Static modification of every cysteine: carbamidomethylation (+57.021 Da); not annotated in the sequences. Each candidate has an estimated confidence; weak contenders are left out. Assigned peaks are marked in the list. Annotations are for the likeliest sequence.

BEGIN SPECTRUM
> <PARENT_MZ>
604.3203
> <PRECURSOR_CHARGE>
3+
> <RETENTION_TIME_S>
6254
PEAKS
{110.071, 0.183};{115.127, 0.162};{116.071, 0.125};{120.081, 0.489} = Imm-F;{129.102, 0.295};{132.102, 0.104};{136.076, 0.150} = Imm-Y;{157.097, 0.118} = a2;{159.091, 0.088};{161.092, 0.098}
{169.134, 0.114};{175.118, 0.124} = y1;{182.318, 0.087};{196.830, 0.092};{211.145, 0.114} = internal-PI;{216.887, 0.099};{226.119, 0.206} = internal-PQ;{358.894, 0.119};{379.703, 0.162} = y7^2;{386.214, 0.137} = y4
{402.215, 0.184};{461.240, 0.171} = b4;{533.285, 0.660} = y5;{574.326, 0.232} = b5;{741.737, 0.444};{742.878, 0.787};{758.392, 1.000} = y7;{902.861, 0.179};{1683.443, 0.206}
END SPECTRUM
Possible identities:
#1 SPIYIPGPVEPQFGPGR [strong]
Chemical formula: C85H127N21O23 | Theoretical neutral mass: 1809.9414 Da | Precursor error: -1.3 ppm | Explained intensity: 51% | Backbone bonds with an ion: 6 of 16

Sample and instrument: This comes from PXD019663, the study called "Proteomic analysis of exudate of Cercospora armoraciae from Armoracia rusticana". Source species: Cercospora armoraciae. Experimental condition: material: hyphal exudate droplets; medium: potato dextrose agar; time: 20 days growth. The digest was prepared with trypsin. The instrument was Orbitrap Fusion Lumos.